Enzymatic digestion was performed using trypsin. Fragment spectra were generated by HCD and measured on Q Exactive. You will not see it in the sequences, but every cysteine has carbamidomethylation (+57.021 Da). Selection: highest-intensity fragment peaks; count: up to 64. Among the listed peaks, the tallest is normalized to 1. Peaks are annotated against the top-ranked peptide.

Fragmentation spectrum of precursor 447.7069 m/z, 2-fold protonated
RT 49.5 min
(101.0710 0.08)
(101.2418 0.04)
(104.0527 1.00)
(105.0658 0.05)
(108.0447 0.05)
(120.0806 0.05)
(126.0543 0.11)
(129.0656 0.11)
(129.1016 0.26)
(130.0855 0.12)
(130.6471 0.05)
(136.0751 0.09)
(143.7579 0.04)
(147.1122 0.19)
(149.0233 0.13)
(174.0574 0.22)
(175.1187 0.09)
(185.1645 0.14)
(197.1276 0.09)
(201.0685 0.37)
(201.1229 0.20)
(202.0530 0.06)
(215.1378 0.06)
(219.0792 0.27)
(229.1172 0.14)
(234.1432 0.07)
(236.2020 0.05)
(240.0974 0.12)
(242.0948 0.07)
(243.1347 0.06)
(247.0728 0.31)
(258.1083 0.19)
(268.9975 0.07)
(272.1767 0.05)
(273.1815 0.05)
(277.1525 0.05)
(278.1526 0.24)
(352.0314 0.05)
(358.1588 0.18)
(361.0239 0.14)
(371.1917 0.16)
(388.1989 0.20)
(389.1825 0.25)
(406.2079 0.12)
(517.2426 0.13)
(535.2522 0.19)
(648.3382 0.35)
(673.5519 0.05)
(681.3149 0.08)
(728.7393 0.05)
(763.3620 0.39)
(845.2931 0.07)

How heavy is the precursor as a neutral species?
With 1.00728 as the proton mass, (m/z − 1.00728) × 2 = 893.399 Da.

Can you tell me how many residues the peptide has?
Length: 7 residues.

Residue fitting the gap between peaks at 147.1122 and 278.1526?
Observed difference: 131.0404. Matching residue: methionine (M). Residue mass: 131.0405.

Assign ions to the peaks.
147.1122,y1 +K
278.1526,y2 +M
406.2079,y3 +Q
535.2522,y4 +E
648.3382,y5 +L
763.3620,y6 +D
247.0728,b2 +MD
129.1016,y1-18
130.0855,y1-17
388.1989,y3-18
389.1825,y3-17
517.2426,y4-18
219.0792,a2
201.1229,internal DL-28
215.1378,internal LE-28
229.1172,internal DL
240.0974,internal EQ-18
243.1347,internal LE
258.1083,internal EQ
358.1588,internal DLE
371.1917,internal LEQ
101.0710,imm Q
104.0527,imm M

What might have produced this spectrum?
{"MDLEQMK": 0.99}

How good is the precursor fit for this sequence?
The theoretical m/z is 447.7066, which gives an error of +0.6 ppm.

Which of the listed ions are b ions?
b2.

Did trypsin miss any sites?
None.

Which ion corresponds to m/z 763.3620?
m/z 763.3620 corresponds to y6, i.e. the last 6 residues (DLEQMK), charge 1+.